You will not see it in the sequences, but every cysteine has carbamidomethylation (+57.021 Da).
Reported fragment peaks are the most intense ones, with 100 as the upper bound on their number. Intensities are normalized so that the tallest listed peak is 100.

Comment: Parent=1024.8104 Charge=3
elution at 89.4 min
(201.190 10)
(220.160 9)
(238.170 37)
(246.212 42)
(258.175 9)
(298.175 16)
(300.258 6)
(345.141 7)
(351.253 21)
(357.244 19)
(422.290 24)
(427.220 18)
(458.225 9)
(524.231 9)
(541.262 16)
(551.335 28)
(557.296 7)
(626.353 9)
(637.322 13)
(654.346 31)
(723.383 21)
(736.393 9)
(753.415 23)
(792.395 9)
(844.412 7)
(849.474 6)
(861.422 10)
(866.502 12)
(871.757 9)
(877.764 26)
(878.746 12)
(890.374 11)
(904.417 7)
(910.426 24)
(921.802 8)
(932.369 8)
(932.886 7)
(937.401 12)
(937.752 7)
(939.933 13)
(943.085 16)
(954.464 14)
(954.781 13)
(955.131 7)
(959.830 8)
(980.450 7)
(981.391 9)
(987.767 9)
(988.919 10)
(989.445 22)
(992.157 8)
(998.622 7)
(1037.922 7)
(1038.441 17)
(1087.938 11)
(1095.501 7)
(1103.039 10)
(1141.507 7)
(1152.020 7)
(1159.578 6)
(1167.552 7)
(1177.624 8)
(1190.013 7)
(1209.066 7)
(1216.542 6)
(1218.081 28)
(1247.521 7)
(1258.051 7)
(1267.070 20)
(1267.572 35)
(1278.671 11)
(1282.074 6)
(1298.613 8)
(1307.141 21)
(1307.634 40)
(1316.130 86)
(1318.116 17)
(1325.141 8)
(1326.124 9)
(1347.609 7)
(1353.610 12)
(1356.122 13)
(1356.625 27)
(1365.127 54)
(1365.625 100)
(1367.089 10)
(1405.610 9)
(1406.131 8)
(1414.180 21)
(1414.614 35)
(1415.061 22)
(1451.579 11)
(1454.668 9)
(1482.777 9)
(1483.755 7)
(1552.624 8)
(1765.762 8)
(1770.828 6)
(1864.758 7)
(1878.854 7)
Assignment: IK[Label:2H(4)]PVTENLVLSSHTGFCQS[Phospho]S[Phospho]GDEALSK[Label:2H(4)] - 0.95
Backbone bonds with an ion: 8 of 26; Protein: Transcriptional regulator ATRX (ATRX, P46100); Taxon: Homo sapiens; Precursor neutral mass: 3071.409 Da
Fragment ions:
ion	m/z
y25-H3PO4 2+ 13C	1365.63
y25-H3PO4 2+	1365.13
b2	246.21
y2	238.17
y23-H3PO4 2+ 13C	1267.57
int(PVTENL)	654.35
y5	551.34
y4	422.29
y3	351.25
y7	723.38
y23-H3PO4 2+	1267.07
int(PVTE)	427.22
y19-H3PO4 2+	1038.44
int(PVT)	298.18
y25 3+	943.09
int(PVTEN)	541.26
y13-H3PO4	1451.58
y8	890.37
y18-H3PO4 2+	988.92
y25-NH3 2+	1405.61
int(TENL)	458.23
y2-H2O	220.16
y8-H3PO4	792.40
y17-H3PO4 2+	932.37
precursor-H3PO4 3+	992.16
y14-H3PO4	1552.62
y21-H3PO4 2+	1152.02
b9	998.62
y18 2+	1037.92
int(TEN)	345.14
y22-H3PO4 2+	1216.54

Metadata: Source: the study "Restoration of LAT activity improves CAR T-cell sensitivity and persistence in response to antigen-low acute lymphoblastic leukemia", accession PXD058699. Sample origin: Homo sapiens. Protein digestion was performed with trypsin. Run on Q Exactive HF-X, fragmented with HCD.